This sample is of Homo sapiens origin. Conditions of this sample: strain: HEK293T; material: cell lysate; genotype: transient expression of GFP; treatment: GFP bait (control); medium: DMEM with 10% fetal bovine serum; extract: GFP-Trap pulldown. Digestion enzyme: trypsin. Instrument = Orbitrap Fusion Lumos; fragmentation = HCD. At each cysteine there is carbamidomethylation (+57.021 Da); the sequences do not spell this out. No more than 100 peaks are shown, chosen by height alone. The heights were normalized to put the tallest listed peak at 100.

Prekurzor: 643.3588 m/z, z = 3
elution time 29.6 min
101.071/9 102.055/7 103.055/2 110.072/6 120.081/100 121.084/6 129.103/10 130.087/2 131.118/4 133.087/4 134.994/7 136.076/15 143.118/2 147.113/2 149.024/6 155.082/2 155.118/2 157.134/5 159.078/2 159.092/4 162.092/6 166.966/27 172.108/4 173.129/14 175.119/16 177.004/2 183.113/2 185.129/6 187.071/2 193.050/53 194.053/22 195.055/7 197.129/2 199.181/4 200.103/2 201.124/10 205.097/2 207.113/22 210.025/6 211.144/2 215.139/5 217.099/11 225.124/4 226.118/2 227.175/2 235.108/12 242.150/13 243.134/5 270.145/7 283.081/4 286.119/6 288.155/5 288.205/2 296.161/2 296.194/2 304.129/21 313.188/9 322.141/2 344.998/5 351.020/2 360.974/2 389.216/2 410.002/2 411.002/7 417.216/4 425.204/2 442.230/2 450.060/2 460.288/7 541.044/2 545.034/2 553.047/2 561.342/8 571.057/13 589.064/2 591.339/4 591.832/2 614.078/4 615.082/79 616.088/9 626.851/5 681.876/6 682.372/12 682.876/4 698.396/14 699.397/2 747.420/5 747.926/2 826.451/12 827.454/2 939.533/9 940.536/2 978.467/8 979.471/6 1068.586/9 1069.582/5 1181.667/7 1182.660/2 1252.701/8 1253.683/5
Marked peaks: 175.119 -> y1 +R, 288.205 -> y2 +L, 460.288 -> y4 +TA, 561.342 -> y5 +T, 698.396 -> y6 +H, 826.451 -> y7 +Q, 939.533 -> y8 +I, 1068.586 -> y9 +E, 1181.667 -> y10 +L, 591.339 -> y10++, 1252.701 -> y11 +A, 626.851 -> y11++, 747.420 -> y13++ +LQ, 235.108 -> b2 +FS, 322.141 -> b3 +S, 681.876 -> y12-H2O++, 682.372 -> y12-NH3++, 217.099 -> b2-H2O, 304.129 -> b3-H2O, 417.216 -> b4-H2O, 207.113 -> a2, 157.134 -> internal AL-CO, 172.108 -> internal QA-CO, 173.129 -> internal SL-CO, 183.113 -> internal SL-H2O, 185.129 -> internal AL, 199.181 -> internal LL-CO, 200.103 -> internal QA, 201.124 -> internal SL, 215.139 -> internal LE-CO, 225.124 -> internal LE-H2O, 227.175 -> internal LL, 242.150 -> internal LQ, 243.134 -> internal LE, 270.145 -> internal SSL-H2O, 288.155 -> internal SSL, 313.188 -> internal LQA, 442.230 -> internal QALE, 101.071 -> immonium Q, 102.055 -> immonium E, 110.072 -> immonium H, 120.081 -> immonium F, 121.084 -> immonium F M+1, 682.876 -> y12-NH3++ M+1, 699.397 -> y6 M+1, 747.926 -> y13++ M+1, 827.454 -> y7 M+1, 940.536 -> y8 M+1, 1069.582 -> y9 M+1, 1182.660 -> y10 M+1
Match: FSSLLQALEIQHTTALR - 99%
Elemental formula: C86H142N24O26; Calculated mass: 1927.0527 Da; Share of listed intensity explained: 54%; Bonds covered: 13 of 16; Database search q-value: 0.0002; Source protein: E3 ubiquitin-protein ligase TRIM65 (TRIM65, Q6PJ69); Protein's organism: Homo sapiens